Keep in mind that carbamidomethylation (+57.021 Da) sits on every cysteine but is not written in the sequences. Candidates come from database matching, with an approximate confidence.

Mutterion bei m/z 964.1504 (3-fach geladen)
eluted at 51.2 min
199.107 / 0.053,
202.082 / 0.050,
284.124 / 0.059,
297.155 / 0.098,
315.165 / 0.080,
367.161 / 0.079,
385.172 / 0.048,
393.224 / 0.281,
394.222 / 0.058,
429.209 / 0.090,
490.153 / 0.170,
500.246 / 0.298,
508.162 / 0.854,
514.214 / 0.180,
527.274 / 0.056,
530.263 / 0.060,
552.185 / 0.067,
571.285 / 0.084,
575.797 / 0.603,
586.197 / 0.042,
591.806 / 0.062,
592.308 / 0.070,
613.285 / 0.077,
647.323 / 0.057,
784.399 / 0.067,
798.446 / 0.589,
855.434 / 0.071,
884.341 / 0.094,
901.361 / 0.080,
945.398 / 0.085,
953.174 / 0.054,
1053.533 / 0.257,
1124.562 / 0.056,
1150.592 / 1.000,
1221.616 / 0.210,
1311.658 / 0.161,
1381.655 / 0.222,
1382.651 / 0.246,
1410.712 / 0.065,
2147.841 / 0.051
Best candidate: [Carbamyl]-GTLNAAKVPADTEVVCAPPTAYIDFAR (very strong, 99%)
PTMs: carbamylation on the N-terminus
Molecular formula: C127H200N34O41S
Monoisotopic mass: 2889.4331 Da
Precursor mass error: -1.3 ppm
Intensity explained: 75%
Precursor neutral mass: 2889.429 Da
Residues whose order the peaks leave open: G1-T2, K7-V8, P9-T12, P19-T20, Y22-D24, F25-R27
Labelled peaks:
199.107 / 0.053 <int(PT)>,
202.082 / 0.050 <b2>,
284.124 / 0.059 <int(PAD)>,
297.155 / 0.098 <b3-H2O>,
315.165 / 0.080 <b3>,
367.161 / 0.079 <?>,
385.172 / 0.048 <int(PADT)>,
393.224 / 0.281 <y3>,
394.222 / 0.058 <?>,
429.209 / 0.090 <b4>,
490.153 / 0.170 <?>,
500.246 / 0.298 <b5>,
508.162 / 0.854 <?>,
514.214 / 0.180 <int(PADTE)>,
527.274 / 0.056 <y9^2>,
530.263 / 0.060 <int(PPTAY)>,
552.185 / 0.067 <?>,
571.285 / 0.084 <b6>,
575.797 / 0.603 <y10^2>,
586.197 / 0.042 <?>,
591.806 / 0.062 <b12^2>,
592.308 / 0.070 <b12^2+i>,
613.285 / 0.077 <int(PADTEV)>,
647.323 / 0.057 <b13-H2O^2>,
784.399 / 0.067 <y6>,
798.446 / 0.589 <b8>,
855.434 / 0.071 <y7>,
884.341 / 0.094 <?>,
901.361 / 0.080 <?>,
945.398 / 0.085 <?>,
953.174 / 0.054 <?>,
1053.533 / 0.257 <y9>,
1124.562 / 0.056 <?>,
1150.592 / 1.000 <y10>,
1221.616 / 0.210 <y11>,
1311.658 / 0.161 <b13>,
1381.655 / 0.222 <y12>,
1382.651 / 0.246 <y12+i>,
1410.712 / 0.065 <b14>,
2147.841 / 0.051 <?>

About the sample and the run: Species of origin: Homo sapiens. Sample conditions: material: lung tissue; clinical group: lung squamous cell carcinoma tumor; method: label-free LC-MS/MS, Q Exactive, basic reversed-phase fractionation; fraction: bRPLC fraction 12. Tandem mass spectra were obtained by HCD.